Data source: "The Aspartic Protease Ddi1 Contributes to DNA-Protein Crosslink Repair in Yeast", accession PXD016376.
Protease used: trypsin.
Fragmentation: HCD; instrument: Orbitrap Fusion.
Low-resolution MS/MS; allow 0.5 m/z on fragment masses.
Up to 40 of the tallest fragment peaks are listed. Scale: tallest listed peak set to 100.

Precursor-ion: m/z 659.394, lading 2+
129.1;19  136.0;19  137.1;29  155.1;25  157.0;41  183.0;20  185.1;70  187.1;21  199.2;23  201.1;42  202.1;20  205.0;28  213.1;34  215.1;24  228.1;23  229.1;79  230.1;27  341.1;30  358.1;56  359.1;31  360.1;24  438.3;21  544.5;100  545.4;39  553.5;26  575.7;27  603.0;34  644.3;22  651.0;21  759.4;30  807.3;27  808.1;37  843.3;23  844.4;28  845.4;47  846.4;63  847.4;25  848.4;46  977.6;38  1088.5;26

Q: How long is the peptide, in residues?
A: Residues: 12.

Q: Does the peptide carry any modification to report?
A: Yes, it carries a heavy SILAC label on K12.

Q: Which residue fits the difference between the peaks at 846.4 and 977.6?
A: Delta = 131.2; match: methionine (M) (residue mass 131.0).

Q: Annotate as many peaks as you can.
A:
155.1	y1
438.3	y4
846.4	y8
977.6	y9
553.5	y10 2+
603.0	y11 2+
213.1	b2
341.1	b3
137.1	y1-H2O
1088.5	y10-NH3
185.1	a2
847.4	y8 isotope

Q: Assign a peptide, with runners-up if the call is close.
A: IVQMGTHILGIK[Label:13C(6)15N(2)]
Chance of being right: 0.99

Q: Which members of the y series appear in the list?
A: y1, y4, y8, y9, y10 and y11.

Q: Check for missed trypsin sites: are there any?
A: The peptide contains none.

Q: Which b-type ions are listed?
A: b2 and b3.

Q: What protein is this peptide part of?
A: Pyruvate carboxylase 1 (PYC1, P11154), residues 723 to 734 (other genes whose proteins hold it: 1).